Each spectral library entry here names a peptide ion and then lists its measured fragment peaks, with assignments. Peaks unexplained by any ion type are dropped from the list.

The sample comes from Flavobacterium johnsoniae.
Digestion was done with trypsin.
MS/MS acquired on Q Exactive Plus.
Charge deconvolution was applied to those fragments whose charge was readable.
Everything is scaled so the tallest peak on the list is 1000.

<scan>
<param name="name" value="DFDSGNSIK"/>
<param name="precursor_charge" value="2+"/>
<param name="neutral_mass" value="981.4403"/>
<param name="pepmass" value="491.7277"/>
<mz_array>84.081 86.097 87.055 88.040 120.081 129.103 130.086 145.061 147.112 201.121 235.108 259.104 260.197 263.103 347.227 378.129 518.294 605.324 702.339 720.352</mz_array>
<intensity_array>138 302 30 68 219 109 45 16 93 17 1000 32 62 130 22 23 62 276 24 509</intensity_array>
<ion>"immonium K-NH3" "immonium L/I" "immonium N" "a1" "immonium F" "y1-H2O" "y1-NH3" "int(SG)" "y1" "int(SI)" "a2" "int(SGN)" "y2" "b2" "y3" "b3" "y5" "y6" "y7-H2O" "y7"</ion>
</scan>
Reliability: 0.99

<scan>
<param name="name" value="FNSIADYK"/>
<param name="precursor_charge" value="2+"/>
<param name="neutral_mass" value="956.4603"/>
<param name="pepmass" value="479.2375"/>
<mz_array>84.081 86.097 87.055 120.081 129.102 130.086 136.075 147.112 173.128 201.122 234.123 245.091 262.118 300.156 310.175 331.139 387.188 425.199 496.239 696.355 793.373 810.390</mz_array>
<intensity_array>232 721 40 1000 416 185 135 389 349 126 39 90 136 22 412 54 23 22 148 265 58 110</intensity_array>
<ion>"immonium K-NH3" "immonium L/I" "immonium N" "immonium F" "y1-H2O" "y1-NH3" "immonium Y" "y1" "int(SI-CO)" "int(SI)" "a2" "b2-NH3" "b2" "int(IAD)" "y2" "b3-H2O" "int(SIAD)" "y3" "y4" "y6" "y7-NH3" "y7"</ion>
</scan>
Reliability: 0.99

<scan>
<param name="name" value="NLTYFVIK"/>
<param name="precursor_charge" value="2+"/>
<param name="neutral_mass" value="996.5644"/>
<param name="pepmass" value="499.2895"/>
<mz_array>72.081 74.061 84.081 86.097 87.056 120.081 129.103 130.086 136.075 147.112 200.139 228.133 237.123 260.197 265.118 359.265 412.186 506.331 511.257 669.399 770.439</mz_array>
<intensity_array>157 138 128 895 129 343 86 139 148 165 1000 148 53 163 91 84 319 151 71 133 243</intensity_array>
<ion>"immonium V" "immonium T" "immonium K-NH3" "immonium L/I" "a1" "immonium F" "y1-H2O" "y1-NH3" "immonium Y" "y1" "a2" "b2" "int(TY-CO)" "y2" "int(TY)" "y3" "int(TYF)" "y4" "int(TYFV)" "y5" "y6"</ion>
</scan>
Reliability: 0.99

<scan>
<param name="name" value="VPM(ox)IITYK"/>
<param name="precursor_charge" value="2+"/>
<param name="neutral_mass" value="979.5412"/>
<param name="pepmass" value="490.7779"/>
<mz_array>70.066 72.081 74.061 84.081 86.097 129.102 130.086 136.076 147.113 169.133 197.128 217.098 245.095 310.175 358.178 411.221 432.241 457.250 471.265 524.308 572.314 637.390 653.368 720.428 784.427 817.480 881.479</mz_array>
<intensity_array>272 184 14 79 198 148 85 128 150 54 33 18 83 54 45 70 32 12 28 46 13 103 10 90 115 379 1000</intensity_array>
<ion>"immonium P" "immonium V" "immonium T" "immonium K-NH3" "immonium L/I" "y1-H2O" "y1-NH3" "immonium Y" "y1" "a2" "b2" "int(PM(ox)-CO)" "int(PM(ox))" "y2" "int(PM(ox)I)" "y3" "y7-H2O++" "b4" "int(PM(ox)II)" "y4" "int(PM(ox)IIT)" "y5" "b6-H2O" "y6-CH4SO" "y6" "y7-CH4SO" "y7"</ion>
</scan>
Reliability: 0.99

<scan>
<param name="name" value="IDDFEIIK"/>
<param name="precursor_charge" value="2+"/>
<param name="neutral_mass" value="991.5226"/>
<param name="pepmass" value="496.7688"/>
<mz_array>84.045 84.081 86.097 88.040 120.081 129.102 130.086 147.112 201.123 229.118 260.196 620.250 649.387 764.415 879.449</mz_array>
<intensity_array>52 159 1000 284 203 69 35 103 86 42 56 50 47 71 190</intensity_array>
<ion>"immonium E-H2O" "immonium K-NH3" "immonium L/I" "immonium D" "immonium F" "y1-H2O" "y1-NH3" "y1" "a2" "b2" "y2" "b5" "y5" "y6" "y7"</ion>
</scan>
Reliability: 0.99